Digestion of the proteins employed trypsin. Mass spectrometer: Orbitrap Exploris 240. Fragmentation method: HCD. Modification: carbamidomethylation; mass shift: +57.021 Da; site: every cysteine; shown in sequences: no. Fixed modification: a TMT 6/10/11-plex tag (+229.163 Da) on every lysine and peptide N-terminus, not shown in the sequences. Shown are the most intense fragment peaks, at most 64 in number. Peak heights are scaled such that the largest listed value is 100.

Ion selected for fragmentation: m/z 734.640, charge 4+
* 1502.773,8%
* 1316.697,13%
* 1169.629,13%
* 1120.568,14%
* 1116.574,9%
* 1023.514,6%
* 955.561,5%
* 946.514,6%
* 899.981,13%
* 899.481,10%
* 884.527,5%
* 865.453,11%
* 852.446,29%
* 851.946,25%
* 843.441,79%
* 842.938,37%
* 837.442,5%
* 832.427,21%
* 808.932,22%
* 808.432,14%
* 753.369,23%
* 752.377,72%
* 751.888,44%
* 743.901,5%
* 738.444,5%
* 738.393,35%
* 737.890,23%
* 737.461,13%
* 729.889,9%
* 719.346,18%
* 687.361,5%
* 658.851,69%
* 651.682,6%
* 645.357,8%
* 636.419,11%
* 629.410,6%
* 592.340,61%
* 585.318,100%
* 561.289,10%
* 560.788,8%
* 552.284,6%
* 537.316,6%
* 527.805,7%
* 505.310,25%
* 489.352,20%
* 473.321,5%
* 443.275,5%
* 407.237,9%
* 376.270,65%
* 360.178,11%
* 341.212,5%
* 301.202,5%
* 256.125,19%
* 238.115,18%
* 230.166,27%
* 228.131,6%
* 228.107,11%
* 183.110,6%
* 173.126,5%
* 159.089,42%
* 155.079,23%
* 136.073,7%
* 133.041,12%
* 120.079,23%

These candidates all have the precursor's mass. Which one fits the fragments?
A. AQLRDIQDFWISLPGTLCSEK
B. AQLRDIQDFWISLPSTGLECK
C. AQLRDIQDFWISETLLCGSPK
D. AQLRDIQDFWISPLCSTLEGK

It's A: AQLRDIQDFWISLPGTLCSEK.

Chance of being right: 99%
Labelled peaks: y1 at 376.270; y2 at 505.310; y3 at 592.340; y5 at 865.453; y7 at 1023.514; y8 at 1120.568; y8++ at 560.788; b1 at 301.202; b5++ at 407.237; b7++ at 527.805; b8 at 1169.629; b8++ at 585.318; b9 at 1316.697; b9++ at 658.851; b10 at 1502.773; b10++ at 751.888; b11++ at 808.432; b12++ at 851.946; b4-NH3++ at 341.212; b12-H2O++ at 842.938; b13-H2O++ at 899.481; b13-NH3++ at 899.981; int(PG) at 155.079; int(PGT-H2O) at 238.115; int(PGT) at 256.125; F immonium at 120.079; C(cam) immonium at 133.041; W immonium at 159.089; intact tag at 230.166; y8++ iso1 at 561.289; b11++ iso1 at 808.932; b12++ iso1 at 852.446